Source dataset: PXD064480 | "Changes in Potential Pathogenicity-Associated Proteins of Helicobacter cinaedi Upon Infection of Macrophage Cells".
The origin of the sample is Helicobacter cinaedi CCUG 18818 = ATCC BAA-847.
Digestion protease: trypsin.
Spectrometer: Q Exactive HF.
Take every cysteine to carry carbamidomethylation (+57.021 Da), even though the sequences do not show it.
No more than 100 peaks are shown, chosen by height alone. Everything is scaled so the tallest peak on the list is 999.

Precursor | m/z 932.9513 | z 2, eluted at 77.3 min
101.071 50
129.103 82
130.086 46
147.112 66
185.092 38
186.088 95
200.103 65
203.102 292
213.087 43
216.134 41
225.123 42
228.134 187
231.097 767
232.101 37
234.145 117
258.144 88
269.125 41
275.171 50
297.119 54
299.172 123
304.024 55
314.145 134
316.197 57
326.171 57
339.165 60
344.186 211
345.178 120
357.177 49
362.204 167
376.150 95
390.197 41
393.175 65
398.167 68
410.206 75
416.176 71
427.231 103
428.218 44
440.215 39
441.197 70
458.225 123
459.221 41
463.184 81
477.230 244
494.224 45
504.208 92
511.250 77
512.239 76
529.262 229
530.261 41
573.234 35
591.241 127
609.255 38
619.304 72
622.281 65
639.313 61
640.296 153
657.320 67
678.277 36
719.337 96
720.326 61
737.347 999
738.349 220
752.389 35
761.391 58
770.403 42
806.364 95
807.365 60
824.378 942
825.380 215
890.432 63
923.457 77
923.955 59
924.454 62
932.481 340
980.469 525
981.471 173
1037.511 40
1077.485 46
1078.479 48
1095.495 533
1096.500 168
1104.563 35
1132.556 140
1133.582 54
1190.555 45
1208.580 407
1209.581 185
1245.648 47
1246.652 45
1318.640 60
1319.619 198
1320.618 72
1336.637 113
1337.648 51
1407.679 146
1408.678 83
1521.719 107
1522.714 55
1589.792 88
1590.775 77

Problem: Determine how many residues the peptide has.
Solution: It contains 17 residues.

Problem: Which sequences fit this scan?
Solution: TEINAQLN(+0.98)GVSPYDQSK
Conf.: 0.99

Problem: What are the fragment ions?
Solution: 101.071 (imm. Q), 129.103 (y1-H2O), 130.086 (y1-NH3), 147.112 (y1), 185.092 (int SP), 186.088 (int NA), 200.103 (int AQ), 203.102 (a2), 213.087 (b2-H2O), 216.134 (y2-H2O), 228.134 (int IN), 231.097 (b2), 232.101 (b2 isotope), 234.145 (y2), 299.172 (int INA), 314.145 (int NAQ), 326.171 (b3-H2O), 339.165 (int EIN-H2O), 345.178 (y3-NH3), 357.177 (int EIN), 362.204 (y3), 376.150 (int PYD), 427.231 (int INAQ), 440.215 (b4-H2O), 441.197 (b4-NH3), 458.225 (b4), 459.221 (y4-H2O), 463.184 (int SPYD), 477.230 (y4), 504.208 (int PYDQ), 511.250 (b5-H2O), 512.239 (b5-NH3), 529.262 (b5), 530.261 (b5 isotope), 591.241 (int PYDQS), 622.281 (y5-H2O), 639.313 (b6-H2O), 640.296 (y5), 657.320 (b6), 719.337 (y6-H2O), 720.326 (y6-NH3), 737.347 (y6), 738.349 (y6 isotope), 752.389 (b7-H2O), 770.403 (b7), 806.364 (y7-H2O), 807.365 (y7-H2O isotope), 824.378 (y7), 825.380 (y7 isotope), 980.469 (y9), 981.471 (y9 isotope), 1077.485 (y10-H2O), 1078.479 (y10-NH3), 1095.495 (y10), 1096.500 (y10 isotope), 1208.580 (y11), 1209.581 (y11 isotope), 1319.619 (y12-NH3), 1320.618 (y12-NH3 isotope), 1336.637 (y12), 1337.648 (y12 isotope), 1407.679 (y13), 1408.678 (y13 isotope), 1521.719 (y14), 1522.714 (y14 isotope)

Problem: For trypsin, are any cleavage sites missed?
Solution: None.

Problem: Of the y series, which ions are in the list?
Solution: y1, y2, y3, y4, y5, y6, y7, y9, y10, y11, y12, y13 and y14.

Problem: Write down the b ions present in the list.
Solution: b2, b4, b5, b6 and b7.